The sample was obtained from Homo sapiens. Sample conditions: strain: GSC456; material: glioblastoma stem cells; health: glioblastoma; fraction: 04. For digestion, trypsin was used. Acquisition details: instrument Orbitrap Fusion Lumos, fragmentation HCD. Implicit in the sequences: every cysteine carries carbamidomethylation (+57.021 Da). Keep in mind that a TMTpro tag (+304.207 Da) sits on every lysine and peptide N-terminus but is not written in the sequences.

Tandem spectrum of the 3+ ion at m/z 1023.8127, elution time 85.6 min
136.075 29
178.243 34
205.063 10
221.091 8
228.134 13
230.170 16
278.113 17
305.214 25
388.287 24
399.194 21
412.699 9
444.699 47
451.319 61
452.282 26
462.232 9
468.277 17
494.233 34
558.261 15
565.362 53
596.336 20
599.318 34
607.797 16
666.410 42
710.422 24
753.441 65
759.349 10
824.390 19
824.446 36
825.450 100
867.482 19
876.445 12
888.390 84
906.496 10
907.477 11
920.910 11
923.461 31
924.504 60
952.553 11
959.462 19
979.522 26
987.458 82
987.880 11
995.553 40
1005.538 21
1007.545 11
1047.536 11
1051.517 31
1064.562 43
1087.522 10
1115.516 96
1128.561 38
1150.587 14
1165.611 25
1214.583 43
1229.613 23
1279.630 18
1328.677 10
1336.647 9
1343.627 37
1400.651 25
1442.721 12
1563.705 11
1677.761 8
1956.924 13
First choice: FM(ox)CEVQVEGYNYTGM(ox)GNSTNK
Probability correct: 0.99
Also possible: none
Matched intensity: 67%
Source protein: ATP-dependent RNA helicase A (DHX9, Q08211)
Residues: 34-54
Species: Homo sapiens
Precursor neutral mass: 3068.416 Da
Residues whose order the peaks leave open: G14-M15
Assignments: 136.075: imm. Y | 205.063: GM(ox) internal | 221.091: GY internal | 228.134: VQ internal | 278.113: YN internal | 305.214: whole tag | 451.319: y1 | 452.282: b1 | 565.362: y2 | 599.318: b2 | 666.410: y3 | 753.441: y4 | 759.349: b3 | 824.390: b4-CH4SO | 867.482: y5 | 888.390: b4 | 906.496: y6-H2O | 907.477: y6-NH3 | 923.461: b5-CH4SO | 924.504: y6 | 959.462: a5 | 987.458: b5 | 1007.545: y7-CH4SO | 1051.517: b6-CH4SO | 1064.562: y8-CH4SO | 1087.522: a6 | 1115.516: b6 | 1128.561: y8 | 1150.587: b7-CH4SO | 1165.611: y9-CH4SO | 1214.583: b7 | 1229.613: y9 | 1279.630: b8-CH4SO | 1328.677: y10-CH4SO | 1336.647: b9-CH4SO | 1343.627: b8 | 1400.651: b9 | 1442.721: y11-CH4SO | 1563.705: b10 | 1677.761: b11